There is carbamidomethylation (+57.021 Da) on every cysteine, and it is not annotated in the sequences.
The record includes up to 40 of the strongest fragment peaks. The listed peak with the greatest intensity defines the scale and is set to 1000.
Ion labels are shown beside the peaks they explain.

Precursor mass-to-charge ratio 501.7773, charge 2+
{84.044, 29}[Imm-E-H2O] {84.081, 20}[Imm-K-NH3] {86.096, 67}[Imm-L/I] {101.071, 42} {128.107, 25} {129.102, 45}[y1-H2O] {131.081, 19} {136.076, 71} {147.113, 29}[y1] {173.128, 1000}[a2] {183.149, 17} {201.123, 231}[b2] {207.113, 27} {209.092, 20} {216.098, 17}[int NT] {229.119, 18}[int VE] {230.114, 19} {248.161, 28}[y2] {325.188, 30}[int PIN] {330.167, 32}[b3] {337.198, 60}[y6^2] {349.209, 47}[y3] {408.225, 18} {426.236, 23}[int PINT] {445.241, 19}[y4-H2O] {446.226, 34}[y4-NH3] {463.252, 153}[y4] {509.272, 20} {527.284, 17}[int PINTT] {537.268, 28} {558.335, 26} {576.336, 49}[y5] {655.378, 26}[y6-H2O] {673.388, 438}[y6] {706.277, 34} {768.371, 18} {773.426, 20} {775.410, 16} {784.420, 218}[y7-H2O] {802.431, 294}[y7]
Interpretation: TVEPINTTK, 0.99
Modifications: none
Molecular formula: C43H75N11O16
Theoretical neutral mass: 1001.5393 Da
Backbone bonds with an ion: 7 of 8
Residues the ladder does not order: T1-V2

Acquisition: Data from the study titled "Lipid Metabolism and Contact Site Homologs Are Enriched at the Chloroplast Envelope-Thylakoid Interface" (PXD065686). The sample was obtained from Lathyrus oleraceus. Sample conditions: material: chloroplast membrane fraction; extract: sucrose gradient membrane fraction, in-gel tryptic digest. Protease: trypsin. Instrument for these spectra: Orbitrap Eclipse.